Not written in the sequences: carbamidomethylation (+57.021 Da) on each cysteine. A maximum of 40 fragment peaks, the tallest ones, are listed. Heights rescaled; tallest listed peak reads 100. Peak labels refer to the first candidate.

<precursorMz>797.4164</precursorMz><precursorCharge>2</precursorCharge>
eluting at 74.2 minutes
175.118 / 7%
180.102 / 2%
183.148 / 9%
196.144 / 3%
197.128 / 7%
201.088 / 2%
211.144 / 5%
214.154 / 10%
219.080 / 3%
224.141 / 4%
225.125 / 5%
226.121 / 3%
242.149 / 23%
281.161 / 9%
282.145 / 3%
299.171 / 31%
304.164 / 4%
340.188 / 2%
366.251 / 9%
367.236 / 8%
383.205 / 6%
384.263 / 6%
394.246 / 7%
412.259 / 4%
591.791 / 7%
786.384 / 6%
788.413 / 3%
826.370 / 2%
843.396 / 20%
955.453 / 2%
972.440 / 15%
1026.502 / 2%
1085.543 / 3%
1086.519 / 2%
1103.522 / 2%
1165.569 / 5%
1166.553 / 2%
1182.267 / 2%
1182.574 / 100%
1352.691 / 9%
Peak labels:
| m/z | ion |
|---|---|
| 175.12 | y1 +R |
| 304.16 | y2 +E |
| 786.38 | y6 |
| 843.40 | y7 +G |
| 972.44 | y8 +E |
| 1085.54 | y9 +I |
| 1182.57 | y10 +P |
| 591.79 | y10^2 |
| 1352.69 | y12 +GI |
| 242.15 | b2 +QL |
| 299.17 | b3 +G |
| 412.26 | b4 +I |
| 826.37 | y7-17 |
| 1165.57 | y10-17 |
| 224.14 | b2-18 |
| 225.13 | b2-17 |
| 281.16 | b3-18 |
| 282.15 | b3-17 |
| 394.25 | b4-18 |
| 214.15 | a2 |
| 384.26 | a4 |
| 788.41 | parent-18^2 |
| 183.15 | int(IP-28) |
| 211.14 | int(IP) |
| 340.19 | int(PIE) |
Suggested sequence: QLGIPIEGPQQEER
Match probability: 99%
Modifications: none | Chemical formula: C68H112N20O24 | Precursor mass error: +1.5 ppm | Intensity explained: 85% | Bond coverage: 9 of 13 | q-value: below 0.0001 | Organism: Cupriavidus metallidurans | Precursor neutral mass: 1592.818 Da | Order taken from the database: Q1-L2, P9-E12

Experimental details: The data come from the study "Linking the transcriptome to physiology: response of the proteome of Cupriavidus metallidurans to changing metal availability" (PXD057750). Sample species: Cupriavidus metallidurans CH34. Experimental condition: medium: Tris-buffered mineral salt medium with sodium gluconate. Proteolysis was carried out with trypsin. Fragmentation: HCD; instrument: Orbitrap Exploris 480.